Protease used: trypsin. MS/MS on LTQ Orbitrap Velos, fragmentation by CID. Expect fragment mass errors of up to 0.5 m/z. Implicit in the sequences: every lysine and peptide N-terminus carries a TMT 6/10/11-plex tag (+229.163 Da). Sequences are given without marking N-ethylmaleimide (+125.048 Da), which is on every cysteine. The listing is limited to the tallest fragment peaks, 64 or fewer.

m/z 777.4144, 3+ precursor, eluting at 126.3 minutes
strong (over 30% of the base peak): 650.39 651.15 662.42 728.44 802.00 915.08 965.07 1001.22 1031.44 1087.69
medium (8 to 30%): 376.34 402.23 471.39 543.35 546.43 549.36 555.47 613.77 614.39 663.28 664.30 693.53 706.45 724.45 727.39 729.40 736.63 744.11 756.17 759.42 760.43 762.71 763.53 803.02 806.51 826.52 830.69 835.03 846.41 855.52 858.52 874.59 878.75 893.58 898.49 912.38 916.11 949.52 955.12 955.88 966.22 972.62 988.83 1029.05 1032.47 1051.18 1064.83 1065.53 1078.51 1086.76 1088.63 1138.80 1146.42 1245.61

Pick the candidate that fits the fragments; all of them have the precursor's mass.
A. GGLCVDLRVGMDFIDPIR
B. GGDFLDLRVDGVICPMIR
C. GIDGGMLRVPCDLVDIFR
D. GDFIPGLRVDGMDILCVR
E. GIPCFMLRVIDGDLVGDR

D: GDFIPGLRVDGMDILCVR. In terms of matched b and y ions, the counts are 6 for A, 4 for B, 8 for C, 18 for D and 6 for E.

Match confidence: confident
Marked peaks: [(402.23, "b2+"), (543.35, "b8++"), (549.36, "b3+"), (650.39, "b10++"), (662.42, "b4+"), (663.28, "b4+ iso1"), (728.44, "y5+"), (729.40, "y5+ iso1"), (759.42, "b5+"), (802.00, "b13++"), (835.03, "y14++"), (858.52, "b14++"), (915.08, "b15++"), (965.07, "y16++"), (1029.05, "b16++"), (1031.44, "y8+"), (1032.47, "y8+ iso1"), (1078.51, "b17++"), (1245.61, "y10+")]